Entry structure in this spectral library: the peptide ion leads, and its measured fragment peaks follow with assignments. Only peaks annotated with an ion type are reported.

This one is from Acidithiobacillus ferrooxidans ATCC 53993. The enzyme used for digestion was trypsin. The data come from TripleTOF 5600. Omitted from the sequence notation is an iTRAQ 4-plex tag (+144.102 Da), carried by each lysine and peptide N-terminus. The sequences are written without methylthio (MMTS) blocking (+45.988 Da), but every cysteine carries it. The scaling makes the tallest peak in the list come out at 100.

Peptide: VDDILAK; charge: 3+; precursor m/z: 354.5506
BEGIN PEAKS
145.1101 | 27 tag ion
244.1809 | 8 b1
291.2182 | 57 y1
359.2075 | 31 b2
362.2524 | 100 y2
474.2323 | 97 b3
475.3381 | 13 y3
559.3194 | 3 a4
587.3181 | 8 b4
END PEAKS
Match probability: 0.99

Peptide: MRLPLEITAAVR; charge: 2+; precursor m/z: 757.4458
BEGIN PEAKS
145.1093 | 23 tag ion
175.1183 | 27 y1
276.1516 | 8 b1
328.1953 | 8 y3-NH3
340.1869 | 13 int(PLE)
415.2217 | 34 b2-NH3
432.2495 | 29 b2
442.7615 | 9 b6++
545.3253 | 13 b3
549.8218 | 13 b8++
576.3394 | 13 b9-H2O++
620.8610 | 8 b10++
630.3979 | 21 y6
748.9287 | 42 precursor-NH3++
867.4872 | 9 b6-NH3
884.5147 | 34 b6
951.5811 | 11 y9-H2O
969.5676 | 100 y9
1080.6320 | 8 b8-H2O
1082.6534 | 95 y10
1169.6696 | 11 b9
1222.7113 | 14 b10-H2O
1240.7141 | 19 b10
1311.7892 | 30 a11
1339.7894 | 10 b11
END PEAKS
Match probability: 0.99